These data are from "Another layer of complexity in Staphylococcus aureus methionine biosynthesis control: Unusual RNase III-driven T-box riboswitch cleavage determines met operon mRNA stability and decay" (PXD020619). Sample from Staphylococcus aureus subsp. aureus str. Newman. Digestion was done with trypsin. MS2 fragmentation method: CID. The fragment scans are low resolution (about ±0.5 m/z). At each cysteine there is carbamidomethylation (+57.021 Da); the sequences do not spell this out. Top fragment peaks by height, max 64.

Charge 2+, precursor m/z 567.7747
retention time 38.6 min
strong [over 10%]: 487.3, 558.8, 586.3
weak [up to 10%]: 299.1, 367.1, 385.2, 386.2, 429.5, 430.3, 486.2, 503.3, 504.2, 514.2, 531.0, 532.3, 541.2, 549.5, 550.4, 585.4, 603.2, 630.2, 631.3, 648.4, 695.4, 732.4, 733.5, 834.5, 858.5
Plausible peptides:
#1 QGDTFVTSGGR(+10.01): 99%
Modifications: a heavy SILAC label on R11; Calculated mass: 1133.5341 Da; Precursor error: +0.7 ppm; Bonds covered: 6 of 10; Observed mass: 1133.535 Da; Residues whose order the peaks leave open: Q1-D3, G9-R11
Peak labels:
| m/z | ion |
|---|---|
| 299.1 | y3 |
| 385.2 | b4-17 |
| 386.2 | y4 |
| 487.3 | y5 |
| 532.3 | b5-17 |
| 558.8 | precursor-18^2 |
| 586.3 | y6 |
| 631.3 | b6-17 |
| 648.4 | b6 |
| 732.4 | b7-17 |
| 733.5 | y7 |
| 834.5 | y8 |